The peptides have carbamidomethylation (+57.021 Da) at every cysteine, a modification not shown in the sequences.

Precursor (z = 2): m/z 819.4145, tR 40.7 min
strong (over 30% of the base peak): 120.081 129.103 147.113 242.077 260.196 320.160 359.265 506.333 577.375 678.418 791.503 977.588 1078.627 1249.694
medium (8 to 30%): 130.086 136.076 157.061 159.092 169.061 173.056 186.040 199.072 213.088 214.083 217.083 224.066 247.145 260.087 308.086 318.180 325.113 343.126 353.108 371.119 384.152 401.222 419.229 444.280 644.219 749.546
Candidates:
#1 GN(deam)SEGNTWLTAFVLK [confident]
Modifications: deamidation on N2
Theoretical neutral mass: 1636.8097 Da
Precursor mass error: +2.9 ppm
Matched intensity: 80%
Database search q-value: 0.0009
Identified fragments: 120.081 -> immonium F, 129.103 -> y1-H2O, 130.086 -> y1-NH3, 147.113 -> y1, 159.092 -> immonium W, 173.056 -> b2, 199.072 -> internal SE-H2O, 217.083 -> internal SE, 242.077 -> b3-H2O, 247.145 -> internal FV, 260.087 -> b3, 260.196 -> y2, 318.180 -> internal AFV, 320.160 -> internal TAF, 359.265 -> y3, 371.119 -> b4-H2O, 419.229 -> internal TAFV, 506.333 -> y4, 577.375 -> y5, 644.219 -> b7-NH3, 678.418 -> y6, 791.503 -> y7, 977.588 -> y8, 1078.627 -> y9, 1249.694 -> y11

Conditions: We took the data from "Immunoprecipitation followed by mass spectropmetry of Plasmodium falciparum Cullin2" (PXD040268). Origin (species): Plasmodium falciparum 3D7. The study identifies interaction partners of Plasmodium falciparum Cullin-2 by anti-HA immunoprecipitation and mass spectrometry. Parasites expressing HA-tagged Cullin-2 (cDDHA knock-in, kept on trimethoprim) were compared with wild-type parasite control immunoprecipitates in three experiments. Saponin-isolated parasites lysed in NP-40 buffer, anti-HA immunoprecipitation with protein A/G beads, SDS elution, in-gel stacking, trypsin digestion; LC-MS/MS on Q Exactive HF with HCD fragmentation. Experimental condition: material: asexual blood-stage parasites (saponin-isolated); extract: anti-HA immunoprecipitate. Peptides were produced with trypsin as the protease. Run on Q Exactive HF, fragmented with HCD.